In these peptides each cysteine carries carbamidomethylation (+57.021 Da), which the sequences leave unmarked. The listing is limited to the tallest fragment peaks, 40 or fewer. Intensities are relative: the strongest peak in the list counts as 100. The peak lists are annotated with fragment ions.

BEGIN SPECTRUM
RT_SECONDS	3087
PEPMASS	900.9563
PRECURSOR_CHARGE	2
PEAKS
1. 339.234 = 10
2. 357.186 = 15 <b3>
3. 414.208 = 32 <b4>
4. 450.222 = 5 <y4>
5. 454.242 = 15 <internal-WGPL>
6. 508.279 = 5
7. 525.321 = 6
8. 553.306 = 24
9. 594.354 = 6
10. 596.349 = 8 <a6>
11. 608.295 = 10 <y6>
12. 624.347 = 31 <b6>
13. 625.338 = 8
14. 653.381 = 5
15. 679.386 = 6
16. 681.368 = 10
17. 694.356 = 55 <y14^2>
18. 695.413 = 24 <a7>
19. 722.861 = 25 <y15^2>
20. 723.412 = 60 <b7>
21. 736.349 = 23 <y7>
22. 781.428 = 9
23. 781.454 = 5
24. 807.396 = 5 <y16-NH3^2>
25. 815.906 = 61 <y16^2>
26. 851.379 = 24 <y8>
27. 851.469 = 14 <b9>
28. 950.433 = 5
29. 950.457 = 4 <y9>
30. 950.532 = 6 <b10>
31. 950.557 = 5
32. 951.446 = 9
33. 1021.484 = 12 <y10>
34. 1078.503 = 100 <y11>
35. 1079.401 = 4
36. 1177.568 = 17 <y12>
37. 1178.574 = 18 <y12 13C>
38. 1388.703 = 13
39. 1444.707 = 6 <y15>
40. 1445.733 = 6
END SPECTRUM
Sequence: AVWGPLVGAVDQGTSSTR
Estimated confidence: confident
Elemental formula: C78H125N23O26; Explained intensity: 81%; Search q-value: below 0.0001; Observed mass: 1799.898 Da; Order not fixed by the main ion series: A1-V2, P5-L6, G13-T14, S15-R18

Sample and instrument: Washed sperm were sonicated in lysis buffer, and protein was quantified by BCA and digested with trypsin. Peptides were separated on a 25 cm C18 column with a nanoElute UHPLC and analysed label-free on a timsTOF Pro in PASEF mode. Sample details: organism: Macaca fascicularis; material: sperm. Digested with trypsin. Measurements were performed with timsTOF Pro as the instrument.